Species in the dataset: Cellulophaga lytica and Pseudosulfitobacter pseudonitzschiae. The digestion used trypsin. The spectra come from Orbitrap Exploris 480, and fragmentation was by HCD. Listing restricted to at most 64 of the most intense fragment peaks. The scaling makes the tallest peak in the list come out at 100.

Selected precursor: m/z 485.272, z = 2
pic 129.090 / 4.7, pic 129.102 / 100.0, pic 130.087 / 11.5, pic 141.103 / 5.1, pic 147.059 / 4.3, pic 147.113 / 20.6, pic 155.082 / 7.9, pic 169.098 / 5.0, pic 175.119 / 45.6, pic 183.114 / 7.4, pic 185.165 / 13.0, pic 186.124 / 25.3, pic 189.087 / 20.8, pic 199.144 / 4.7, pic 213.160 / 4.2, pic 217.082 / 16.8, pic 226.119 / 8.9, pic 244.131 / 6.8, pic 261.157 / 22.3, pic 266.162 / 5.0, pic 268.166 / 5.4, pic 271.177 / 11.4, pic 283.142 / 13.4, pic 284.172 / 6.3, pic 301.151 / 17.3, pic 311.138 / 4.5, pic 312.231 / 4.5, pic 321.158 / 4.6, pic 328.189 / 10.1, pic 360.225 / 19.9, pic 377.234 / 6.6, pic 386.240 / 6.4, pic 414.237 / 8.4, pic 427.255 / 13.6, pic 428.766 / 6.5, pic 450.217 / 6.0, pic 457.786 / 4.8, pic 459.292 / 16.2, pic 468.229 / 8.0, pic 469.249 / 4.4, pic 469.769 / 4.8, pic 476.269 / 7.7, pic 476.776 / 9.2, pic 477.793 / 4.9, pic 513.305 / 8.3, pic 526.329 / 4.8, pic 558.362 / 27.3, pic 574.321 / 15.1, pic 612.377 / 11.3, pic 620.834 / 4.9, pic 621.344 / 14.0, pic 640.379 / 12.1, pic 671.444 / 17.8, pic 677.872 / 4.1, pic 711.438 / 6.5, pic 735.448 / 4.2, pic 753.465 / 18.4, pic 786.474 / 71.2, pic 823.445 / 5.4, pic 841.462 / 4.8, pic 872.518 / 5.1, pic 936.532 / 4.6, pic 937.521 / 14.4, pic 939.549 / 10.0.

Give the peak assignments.
147.113: y1, 284.172: y2, 640.379: y5, 753.465: y6, 377.234: y6^2, 217.082: b2, 129.102: y1-H2O, 130.087: y1-NH3, 266.162: y2-H2O, 735.448: y6-H2O, 189.087: a2, 476.269: prec-H2O^2, 476.776: prec-H2O^2 iso1

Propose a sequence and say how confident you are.
SELDKLHK (0.99)

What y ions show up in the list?
y1, y2, y5 and y6.

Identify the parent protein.
Ribonuclease Y (rny, F0RFB2, Cellulophaga lytica), residues 132 to 139.

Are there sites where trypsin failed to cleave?
It contains 1, located after K5.

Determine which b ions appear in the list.
b2.